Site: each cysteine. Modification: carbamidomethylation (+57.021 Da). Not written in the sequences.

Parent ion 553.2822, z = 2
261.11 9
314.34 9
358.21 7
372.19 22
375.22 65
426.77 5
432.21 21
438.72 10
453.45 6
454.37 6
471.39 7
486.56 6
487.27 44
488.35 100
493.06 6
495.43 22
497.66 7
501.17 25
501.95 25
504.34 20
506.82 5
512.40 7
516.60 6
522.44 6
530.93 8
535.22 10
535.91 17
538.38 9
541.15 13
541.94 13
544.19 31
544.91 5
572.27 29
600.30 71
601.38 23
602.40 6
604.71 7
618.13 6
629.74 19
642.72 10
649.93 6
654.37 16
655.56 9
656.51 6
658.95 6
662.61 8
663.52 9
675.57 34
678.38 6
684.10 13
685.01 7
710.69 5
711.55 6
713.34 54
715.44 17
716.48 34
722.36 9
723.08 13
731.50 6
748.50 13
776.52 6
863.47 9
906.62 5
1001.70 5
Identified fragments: y2 at 261.11, y3 at 375.22, y4 at 488.35, y6 at 716.48, y7 at 863.47, y7++ at 432.21, b5 at 618.13, b6 at 731.50, y3-NH3 at 358.21, y4-NH3 at 471.39, b3-H2O at 372.19, b4-H2O at 487.27, b5-H2O at 600.30, b6-H2O at 713.34, prec-H2O++ at 544.19
Match: ELM(+15.99)DIINNK, 99%
Mods: oxidation on M3 | Molecular formula: C46H80N12O17S | Mass error: +1.2 ppm | Intensity explained: 47% | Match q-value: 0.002 | Protein's organism: Staphylococcus aureus | Observed mass: 1104.550 Da

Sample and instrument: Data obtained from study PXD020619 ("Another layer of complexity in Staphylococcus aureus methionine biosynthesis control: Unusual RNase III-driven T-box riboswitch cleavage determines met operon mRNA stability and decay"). The sample derives from Staphylococcus aureus subsp. aureus str. Newman. The sample: strain: Newman; material: cells; medium: chemically defined medium without methionine; treatment: methionine addition after methionine deprivation; dose: 10 mM methionine; time: 60 min after methionine addition; method: Orbitrap Elite, label-free. Enzyme used for proteolysis: trypsin. Note that fragmentation was by CID. Expect fragment mass errors of up to 0.5 m/z.